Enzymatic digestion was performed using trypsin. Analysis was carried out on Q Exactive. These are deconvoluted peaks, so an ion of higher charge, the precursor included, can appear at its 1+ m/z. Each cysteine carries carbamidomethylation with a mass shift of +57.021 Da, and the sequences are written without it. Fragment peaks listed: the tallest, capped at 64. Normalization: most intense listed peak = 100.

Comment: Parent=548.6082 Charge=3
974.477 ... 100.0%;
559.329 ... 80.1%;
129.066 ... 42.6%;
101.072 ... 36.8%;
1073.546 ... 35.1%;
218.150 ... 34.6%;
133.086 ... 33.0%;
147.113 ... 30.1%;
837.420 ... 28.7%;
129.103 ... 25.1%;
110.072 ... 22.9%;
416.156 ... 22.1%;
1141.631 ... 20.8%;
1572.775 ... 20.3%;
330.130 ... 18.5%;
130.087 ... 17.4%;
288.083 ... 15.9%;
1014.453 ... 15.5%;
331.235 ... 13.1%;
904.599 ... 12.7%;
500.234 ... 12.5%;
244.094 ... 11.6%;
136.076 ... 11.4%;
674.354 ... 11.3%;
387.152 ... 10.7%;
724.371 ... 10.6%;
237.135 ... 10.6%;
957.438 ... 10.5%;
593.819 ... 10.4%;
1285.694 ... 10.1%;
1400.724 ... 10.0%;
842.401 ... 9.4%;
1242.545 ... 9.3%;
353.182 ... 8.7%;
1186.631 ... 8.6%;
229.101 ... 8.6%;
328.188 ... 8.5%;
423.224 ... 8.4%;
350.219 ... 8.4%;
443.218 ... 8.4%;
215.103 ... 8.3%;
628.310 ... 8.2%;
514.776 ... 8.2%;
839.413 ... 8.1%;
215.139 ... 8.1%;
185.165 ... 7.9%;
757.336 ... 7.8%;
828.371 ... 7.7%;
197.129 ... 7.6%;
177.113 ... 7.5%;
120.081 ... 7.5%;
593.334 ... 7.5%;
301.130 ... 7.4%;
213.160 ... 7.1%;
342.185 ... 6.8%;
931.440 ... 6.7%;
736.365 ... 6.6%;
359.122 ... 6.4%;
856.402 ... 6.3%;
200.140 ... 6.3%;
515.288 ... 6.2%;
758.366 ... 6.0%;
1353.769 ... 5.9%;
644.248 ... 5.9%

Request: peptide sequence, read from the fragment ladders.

The precursor ion at m/z 548.6082 carries charge 3+, so its neutral mass is 1642.803 Da.

y-ion ladder, read starting at the C-terminus, from H2O plus a proton (19.018):
y1 147.113: +128.095 = K
y2 218.150: +71.037 = A
y3 331.235: +113.085 = L/I
y5 559.329: +228.094 = a mass that would fit D + L/I, or E + V, or M + P, or N + N
y6 674.354: +115.025 = D
y7 837.420: +163.066 = Y
y8 974.477: +137.057 = H
y9 1073.546: +99.069 = V
y10 1186.631: +113.085 = L/I
y11 1285.694: +99.063 = V
y12 1400.724: +115.030 = D
y14 1572.775: +172.051 = a mass that would fit D + G
Beyond the last y ion, up to the whole peptide (MH+): 71.04 = A

From the N-terminus, the b series, with one proton (1.007) as its origin:
b(n) 129.066: +128.059 = a mass that would fit Q, or A + G
b(n) 244.094: +115.028 = D
b(n) 359.122: +115.028 = D

Across the two ladders, b 129.066 to the complement of y 1572.775: 57.02 = G

These singly charged ions give only part of the sequence: AGDDVLVHYD[228.094 Da]LAK. L stands for leucine or isoleucine, which have the same mass.

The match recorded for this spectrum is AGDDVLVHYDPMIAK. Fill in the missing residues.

228.094 = PM (calculated 228.093)
Total: 1642.802 Da calculated, 1642.803 Da from the precursor.

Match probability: 99%
Assignments: 101.072 [a(2)], 110.072 [immonium H], 129.066 [b(2)], 129.103 [y(1)-H2O], 130.087 [y(1)-NH3], 136.076 [immonium Y], 147.113 [y(1)], 185.165 [int. VL-CO], 200.140 [y(2)-H2O], 213.160 [int. VL], 215.103 [int. DV], 218.150 [y(2)], 229.101 [int. PM], 237.135 [int. VH], 244.094 [b(3)], 288.083 [int. GDD], 301.130 [int. HY], 328.188 [int. DVL], 330.130 [int. DDV], 331.235 [y(3)], 342.185 [int. PMI], 350.219 [int. LVH], 359.122 [b(4)], 387.152 [int. GDDV], 416.156 [int. HYD], 559.329 [y(5)], 593.819 [y(10)++], 674.354 [y(6)], 837.420 [y(7)], 974.477 [y(8)], 1073.546 [y(9)], 1186.631 [y(10)], 1285.694 [y(11)], 1400.724 [y(12)], 1572.775 [y(14)]